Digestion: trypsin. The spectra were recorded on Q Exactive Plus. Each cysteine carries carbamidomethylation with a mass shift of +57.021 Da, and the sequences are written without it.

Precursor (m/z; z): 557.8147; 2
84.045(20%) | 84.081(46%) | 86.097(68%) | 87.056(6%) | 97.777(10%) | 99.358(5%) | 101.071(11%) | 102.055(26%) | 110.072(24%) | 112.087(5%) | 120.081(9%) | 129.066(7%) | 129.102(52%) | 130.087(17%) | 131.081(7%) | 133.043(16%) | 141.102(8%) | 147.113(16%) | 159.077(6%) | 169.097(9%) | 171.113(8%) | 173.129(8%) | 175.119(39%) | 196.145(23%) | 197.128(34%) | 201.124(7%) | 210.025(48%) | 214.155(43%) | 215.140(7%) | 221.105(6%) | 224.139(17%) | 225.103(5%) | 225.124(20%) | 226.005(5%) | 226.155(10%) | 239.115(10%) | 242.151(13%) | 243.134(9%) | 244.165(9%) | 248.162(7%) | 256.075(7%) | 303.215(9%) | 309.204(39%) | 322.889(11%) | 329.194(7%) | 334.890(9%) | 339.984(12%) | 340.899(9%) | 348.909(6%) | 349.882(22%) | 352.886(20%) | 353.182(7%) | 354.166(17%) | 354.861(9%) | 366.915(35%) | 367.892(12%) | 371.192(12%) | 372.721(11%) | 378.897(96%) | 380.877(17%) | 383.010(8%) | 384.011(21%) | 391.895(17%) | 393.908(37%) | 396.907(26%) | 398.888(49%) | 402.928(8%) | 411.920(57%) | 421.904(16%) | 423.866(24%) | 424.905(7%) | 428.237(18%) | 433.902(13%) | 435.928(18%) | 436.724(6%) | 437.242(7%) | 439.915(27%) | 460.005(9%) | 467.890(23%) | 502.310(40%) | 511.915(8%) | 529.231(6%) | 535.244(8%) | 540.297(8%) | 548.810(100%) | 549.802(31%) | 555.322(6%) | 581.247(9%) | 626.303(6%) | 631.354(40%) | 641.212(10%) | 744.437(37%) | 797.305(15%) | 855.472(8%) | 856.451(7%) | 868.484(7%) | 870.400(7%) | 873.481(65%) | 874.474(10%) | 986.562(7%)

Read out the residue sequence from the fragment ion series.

The 2+ precursor ion, m/z 557.8147, has neutral mass 1113.615 Da.

y ladder from the C-terminus, baseline water + proton = 19.018:
y1 175.119: +156.101 = R
y2 303.215: +128.096 = K
y4 502.310: +199.095 = a gap, perhaps A + Q
y5 631.354: +129.044 = E
y6 744.437: +113.083 = L/I
y7 873.481: +129.044 = E
y8 986.562: +113.081 = L/I
Taking the last y ion from MH+ leaves 128.06 = Q

With a proton (1.007) as the starting point, the b ladder from the N-terminus reads:
b2 242.151: +241.144 = a gap, perhaps L/I + Q
b3 371.192: +129.041 = E

Putting the steps together: QLELE[199.095]KR. This is not a full sequence. L = Leu or Ile.

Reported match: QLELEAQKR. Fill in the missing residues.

Gap 199.095 -> AQ (199.096)
Peptide mass: 1113.614 Da (calculated).

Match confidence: 0.99
Peak assignments:
* 175.12 = y1
* 303.22 = y2
* 502.31 = y4
* 631.35 = y5
* 744.44 = y6
* 372.72 = y6 2+
* 873.48 = y7
* 437.24 = y7 2+
* 986.56 = y8
* 242.15 = b2
* 371.19 = b3
* 855.47 = y7-H2O
* 856.45 = y7-NH3
* 428.24 = y7-H2O 2+
* 224.14 = b2-H2O
* 225.12 = b2-NH3
* 353.18 = b3-H2O
* 354.17 = b3-NH3
* 101.07 = a1
* 214.16 = a2
* 548.81 = prec-H2O 2+
* 84.05 = immonium E-H2O
* 84.08 = immonium K-NH3
* 86.10 = immonium L/I
* 102.06 = immonium E
* 112.09 = immonium R-NH3